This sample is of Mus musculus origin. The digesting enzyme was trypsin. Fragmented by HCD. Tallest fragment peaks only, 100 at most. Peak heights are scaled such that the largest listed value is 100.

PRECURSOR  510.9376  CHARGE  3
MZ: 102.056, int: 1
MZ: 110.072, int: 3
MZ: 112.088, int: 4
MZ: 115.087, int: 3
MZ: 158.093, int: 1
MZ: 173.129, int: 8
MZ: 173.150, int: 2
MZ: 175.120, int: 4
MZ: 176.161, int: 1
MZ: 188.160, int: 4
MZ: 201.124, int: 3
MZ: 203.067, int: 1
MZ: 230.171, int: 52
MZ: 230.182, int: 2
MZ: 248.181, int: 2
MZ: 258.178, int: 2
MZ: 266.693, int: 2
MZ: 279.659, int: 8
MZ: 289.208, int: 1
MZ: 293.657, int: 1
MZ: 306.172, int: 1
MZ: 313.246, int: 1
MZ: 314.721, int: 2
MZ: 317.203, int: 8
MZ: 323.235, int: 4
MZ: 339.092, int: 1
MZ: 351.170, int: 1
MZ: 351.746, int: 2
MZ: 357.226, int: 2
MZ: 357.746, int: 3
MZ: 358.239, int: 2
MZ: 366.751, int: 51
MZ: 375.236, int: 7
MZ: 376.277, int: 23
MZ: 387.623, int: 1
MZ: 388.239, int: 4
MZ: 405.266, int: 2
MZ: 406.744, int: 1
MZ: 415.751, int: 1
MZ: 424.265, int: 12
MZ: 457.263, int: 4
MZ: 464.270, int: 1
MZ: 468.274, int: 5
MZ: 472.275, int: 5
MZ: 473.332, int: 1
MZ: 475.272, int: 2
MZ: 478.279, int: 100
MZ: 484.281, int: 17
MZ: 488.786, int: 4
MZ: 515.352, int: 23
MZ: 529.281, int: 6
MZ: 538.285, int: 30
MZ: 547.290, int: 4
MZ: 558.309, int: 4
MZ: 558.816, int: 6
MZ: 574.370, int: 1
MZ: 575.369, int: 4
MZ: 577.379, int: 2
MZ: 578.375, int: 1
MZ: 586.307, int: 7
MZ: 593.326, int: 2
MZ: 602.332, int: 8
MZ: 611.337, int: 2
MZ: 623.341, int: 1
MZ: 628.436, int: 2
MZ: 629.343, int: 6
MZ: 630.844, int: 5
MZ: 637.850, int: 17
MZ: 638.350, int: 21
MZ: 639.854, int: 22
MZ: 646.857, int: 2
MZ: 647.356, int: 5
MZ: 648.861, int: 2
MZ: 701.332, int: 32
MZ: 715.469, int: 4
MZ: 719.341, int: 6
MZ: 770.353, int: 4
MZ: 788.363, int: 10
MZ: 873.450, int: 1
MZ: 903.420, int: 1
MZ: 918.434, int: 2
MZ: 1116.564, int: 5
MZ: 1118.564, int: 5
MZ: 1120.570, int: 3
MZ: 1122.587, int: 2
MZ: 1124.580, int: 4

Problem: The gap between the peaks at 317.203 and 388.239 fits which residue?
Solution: gap=71.036; residue=alanine (A); residue mass=71.037

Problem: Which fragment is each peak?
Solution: 102.06 (E immonium), 112.09 (R-NH3 immonium), 173.13 (internal-SI-CO), 201.12 (internal-SI), 203.07 (internal-DS), 230.17 (tag ion), 258.18 (y2-NH3(2+)), 266.69 (y2(2+)), 289.21 (a1), 314.72 (y3-NH3(2+)), 317.20 (b1), 323.24 (y3(2+)), 357.23 (internal-SIR), 357.75 (y4-H2O(2+)), 358.24 (y4-NH3(2+)), 366.75 (y4(2+)), 376.28 (y1), 388.24 (b2), 415.75 (y5-NH3(2+)), 424.27 (y5(2+)), 457.26 (b3-H3PO4), 478.28 (p-H3PO4(3+)), 488.79 (y6(2+)), 515.35 (y2-NH3), 529.28 (b8-H3PO4(2+)), 558.82 (y8-H3PO4(2+)), 586.31 (b4-H3PO4), 628.44 (y3-NH3), 701.33 (b5-H3PO4), 715.47 (y4-NH3), 788.36 (b6-H3PO4)

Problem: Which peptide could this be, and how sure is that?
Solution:
1. (tmt)-SAS(ph)EDSIRK(tmt) (99%)